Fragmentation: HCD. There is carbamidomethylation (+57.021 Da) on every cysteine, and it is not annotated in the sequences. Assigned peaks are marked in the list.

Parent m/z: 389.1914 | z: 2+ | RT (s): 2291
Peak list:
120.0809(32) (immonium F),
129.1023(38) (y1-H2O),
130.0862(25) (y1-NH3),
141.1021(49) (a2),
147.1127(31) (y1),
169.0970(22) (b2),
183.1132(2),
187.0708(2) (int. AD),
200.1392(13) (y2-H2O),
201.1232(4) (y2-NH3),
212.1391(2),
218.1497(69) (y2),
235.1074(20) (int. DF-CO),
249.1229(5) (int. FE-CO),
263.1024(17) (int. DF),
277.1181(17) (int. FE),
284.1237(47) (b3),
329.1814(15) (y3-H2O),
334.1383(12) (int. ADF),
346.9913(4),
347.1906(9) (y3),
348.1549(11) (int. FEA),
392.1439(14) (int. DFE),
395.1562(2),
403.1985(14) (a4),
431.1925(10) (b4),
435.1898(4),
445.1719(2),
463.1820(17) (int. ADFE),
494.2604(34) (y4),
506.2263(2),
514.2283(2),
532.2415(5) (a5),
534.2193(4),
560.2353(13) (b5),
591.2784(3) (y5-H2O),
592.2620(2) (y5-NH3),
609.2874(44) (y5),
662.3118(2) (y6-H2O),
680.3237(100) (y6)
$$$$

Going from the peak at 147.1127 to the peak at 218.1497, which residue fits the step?
For a gap of 71.0370, the match is alanine (A), with residue mass 71.0371.

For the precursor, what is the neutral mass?
The neutral mass is 776.368 Da, from (m/z − 1.00728) × 2.

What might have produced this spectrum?
PADFEAK (0.99)

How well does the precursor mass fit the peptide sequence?
That is an error of -2.9 ppm, since the calculated m/z is 389.1925.

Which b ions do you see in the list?
b2, b3, b4 and b5.

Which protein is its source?
Glutamate decarboxylase 1 (GAD1, Q99259), residues 321 to 327.

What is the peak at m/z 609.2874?
The ion observed at m/z 609.2874 is y5. It represents the last 5 residues (DFEAK), charge 1+.